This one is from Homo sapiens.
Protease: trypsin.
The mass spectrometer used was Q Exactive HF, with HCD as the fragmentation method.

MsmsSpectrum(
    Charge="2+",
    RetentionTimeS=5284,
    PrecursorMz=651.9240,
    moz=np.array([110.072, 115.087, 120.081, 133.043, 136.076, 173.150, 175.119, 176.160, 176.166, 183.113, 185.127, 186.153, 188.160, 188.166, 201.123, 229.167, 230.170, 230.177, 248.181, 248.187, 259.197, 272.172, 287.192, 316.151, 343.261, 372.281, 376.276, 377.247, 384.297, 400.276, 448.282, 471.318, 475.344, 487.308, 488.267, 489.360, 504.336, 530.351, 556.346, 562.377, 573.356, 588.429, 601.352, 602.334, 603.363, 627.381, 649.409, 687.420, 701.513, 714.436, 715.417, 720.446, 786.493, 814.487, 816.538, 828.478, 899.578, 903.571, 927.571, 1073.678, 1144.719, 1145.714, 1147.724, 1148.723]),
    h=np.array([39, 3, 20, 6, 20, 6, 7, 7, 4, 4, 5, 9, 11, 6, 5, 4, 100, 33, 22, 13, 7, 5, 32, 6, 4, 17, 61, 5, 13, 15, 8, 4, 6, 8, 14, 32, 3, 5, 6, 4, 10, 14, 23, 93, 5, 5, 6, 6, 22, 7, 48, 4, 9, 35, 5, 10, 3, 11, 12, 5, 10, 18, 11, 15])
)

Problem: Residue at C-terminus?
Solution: Lysine, written K.

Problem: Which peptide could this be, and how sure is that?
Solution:
1) [TMT6plex]-GISDLVLK[TMT6plex] 99%

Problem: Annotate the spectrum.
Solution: [(183.113, "internal IS-H2O"), (201.123, "internal IS"), (230.170, "intact tag"), (259.197, "a1"), (287.192, "b1"), (316.151, "internal ISD"), (372.281, "a2"), (376.276, "y1"), (400.276, "b2"), (487.308, "b3"), (489.360, "y2"), (588.429, "y3"), (602.334, "b4"), (687.420, "a5"), (701.513, "y4"), (715.417, "b5"), (786.493, "a6"), (814.487, "b6"), (816.538, "y5"), (899.578, "a7"), (903.571, "y6"), (927.571, "b7")]

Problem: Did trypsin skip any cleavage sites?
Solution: Zero.